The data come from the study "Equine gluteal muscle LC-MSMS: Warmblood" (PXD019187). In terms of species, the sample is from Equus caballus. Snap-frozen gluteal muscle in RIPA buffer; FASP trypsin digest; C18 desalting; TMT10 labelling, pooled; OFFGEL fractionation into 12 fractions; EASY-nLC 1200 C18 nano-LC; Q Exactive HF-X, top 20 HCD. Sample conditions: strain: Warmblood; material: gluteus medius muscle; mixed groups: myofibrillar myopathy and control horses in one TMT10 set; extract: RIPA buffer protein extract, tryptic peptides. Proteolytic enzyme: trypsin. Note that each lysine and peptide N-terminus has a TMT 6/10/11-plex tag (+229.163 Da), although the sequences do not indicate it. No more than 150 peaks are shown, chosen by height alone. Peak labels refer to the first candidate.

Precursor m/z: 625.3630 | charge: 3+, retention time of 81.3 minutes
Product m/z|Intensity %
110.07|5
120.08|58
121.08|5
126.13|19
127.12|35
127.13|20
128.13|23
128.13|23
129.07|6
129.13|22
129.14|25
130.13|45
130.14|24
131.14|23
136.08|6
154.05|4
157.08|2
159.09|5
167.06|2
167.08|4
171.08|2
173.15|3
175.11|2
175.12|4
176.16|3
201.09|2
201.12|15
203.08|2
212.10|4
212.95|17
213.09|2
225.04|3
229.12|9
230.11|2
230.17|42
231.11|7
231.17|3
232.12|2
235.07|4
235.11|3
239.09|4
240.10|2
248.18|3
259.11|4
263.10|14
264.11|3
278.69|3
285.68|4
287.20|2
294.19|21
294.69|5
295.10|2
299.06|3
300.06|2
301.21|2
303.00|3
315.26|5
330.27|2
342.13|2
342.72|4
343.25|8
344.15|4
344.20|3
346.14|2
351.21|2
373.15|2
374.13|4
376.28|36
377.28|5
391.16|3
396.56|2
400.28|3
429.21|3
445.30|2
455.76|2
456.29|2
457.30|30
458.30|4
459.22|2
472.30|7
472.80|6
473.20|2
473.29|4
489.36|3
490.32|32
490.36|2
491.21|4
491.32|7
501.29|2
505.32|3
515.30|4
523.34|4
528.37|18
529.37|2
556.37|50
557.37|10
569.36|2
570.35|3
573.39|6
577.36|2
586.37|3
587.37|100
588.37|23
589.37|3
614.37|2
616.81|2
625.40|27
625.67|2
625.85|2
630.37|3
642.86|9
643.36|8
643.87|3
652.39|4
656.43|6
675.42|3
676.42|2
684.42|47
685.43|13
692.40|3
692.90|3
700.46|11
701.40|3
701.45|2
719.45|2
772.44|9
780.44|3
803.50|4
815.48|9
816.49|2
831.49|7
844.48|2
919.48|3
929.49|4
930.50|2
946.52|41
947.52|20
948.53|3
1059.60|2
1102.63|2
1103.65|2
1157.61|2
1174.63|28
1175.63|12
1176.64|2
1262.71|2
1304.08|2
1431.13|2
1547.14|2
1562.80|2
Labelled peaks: 376.28: y1 +K, 490.32: y2 +N, 587.37: y3 +P, 294.19: y3^2+, 700.46: y4 +L, 815.48: y5 +D, 343.25: b1 +L, 400.28: b2 +G, 457.30: b3 +G, 556.37: b4 +V, 684.42: b5 +Q, 831.49: b6 +F, 946.52: b7 +D, 1059.60: b8 +I, 1174.63: b9 +D, 472.30: y2-H2O, 473.29: y2-NH3, 569.36: y3-H2O, 570.35: y3-NH3, 285.68: y3-NH3^2+, 929.49: b7-NH3, 1157.61: b9-NH3, 315.26: a1, 528.37: a4, 656.43: a5, 803.50: a6, 201.12: int DI-CO, 212.10: int PN, 229.12: int DI, 235.11: int FD-CO, 263.10: int FD, 344.15: int DID, 391.16: int QFD, 491.21: int FDID, 120.08: imm F, 230.17: tag ion, 126.13: reporter, 127.12: reporter, 127.13: reporter, 128.13: reporter, 128.13: reporter, 129.13: reporter, 129.14: reporter, 130.13: reporter, 130.14: reporter, 131.14: reporter, 121.08: imm F isotope, 231.17: tag ion isotope, 264.11: int FD isotope, 294.69: y3^2+ isotope, 377.28: y1 isotope, 458.30: b3 isotope, 491.32: y2 isotope, 529.37: a4 isotope, 557.37: b4 isotope, 588.37: y3 isotope, 589.37: y3 2nd isotope, 685.43: b5 isotope, 701.45: y4 isotope, 816.49: y5 isotope, 930.50: b7-NH3 isotope, 947.52: b7 isotope, 948.53: b7 2nd isotope, 1175.63: b9 isotope, 1176.64: b9 2nd isotope
Proposed sequence: LGGVQFDIDLPNK
Posterior probability: 99%
Also possible: none
PTMs: only the fixed ones; Elemental formula: C80[13C]8H142N18[15N]2O24; Calculated monoisotopic mass: 1873.0715 Da; Precursor error: -2.3 ppm; Bond coverage: 12 of 12; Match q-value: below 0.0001; From protein: Copper transport protein ATOX1 (A0A9L0RWE3); Position in protein: 66-78; Residues the ladder does not order: none